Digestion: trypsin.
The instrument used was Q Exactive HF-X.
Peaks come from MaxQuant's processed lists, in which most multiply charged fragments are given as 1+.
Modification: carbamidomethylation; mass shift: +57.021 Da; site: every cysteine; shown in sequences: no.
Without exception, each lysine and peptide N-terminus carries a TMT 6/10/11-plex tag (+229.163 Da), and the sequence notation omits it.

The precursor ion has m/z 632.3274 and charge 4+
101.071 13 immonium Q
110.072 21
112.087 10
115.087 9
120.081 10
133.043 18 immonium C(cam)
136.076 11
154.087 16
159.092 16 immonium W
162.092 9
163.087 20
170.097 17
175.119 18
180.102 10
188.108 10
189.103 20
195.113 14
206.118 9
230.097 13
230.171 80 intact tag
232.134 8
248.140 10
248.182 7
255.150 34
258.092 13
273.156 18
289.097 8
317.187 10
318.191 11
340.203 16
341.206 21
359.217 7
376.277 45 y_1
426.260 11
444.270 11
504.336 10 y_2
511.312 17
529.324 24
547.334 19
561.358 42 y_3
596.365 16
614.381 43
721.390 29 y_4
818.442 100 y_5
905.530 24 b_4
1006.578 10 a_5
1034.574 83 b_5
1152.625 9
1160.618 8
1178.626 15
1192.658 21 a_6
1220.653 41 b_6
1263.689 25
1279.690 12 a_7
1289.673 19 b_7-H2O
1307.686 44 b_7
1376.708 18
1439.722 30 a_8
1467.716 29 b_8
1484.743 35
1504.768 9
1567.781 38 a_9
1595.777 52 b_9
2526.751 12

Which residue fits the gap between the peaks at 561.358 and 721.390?
The spacing of 160.032 matches cysteine (C) with carbamidomethylation, whose residue mass is 160.031.

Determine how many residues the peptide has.
Peptide length = 15 residues.

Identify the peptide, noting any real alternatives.
* CSAKEWSCQLPCGQK (high, 99%)

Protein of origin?
NF-X1-type zinc finger protein NFXL1 (NFXL1, Q6ZNB6), residues 301 to 315.

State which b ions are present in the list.
b4, b5, b6, b7, b8 and b9.

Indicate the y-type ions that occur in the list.
y1, y2, y3, y4 and y5.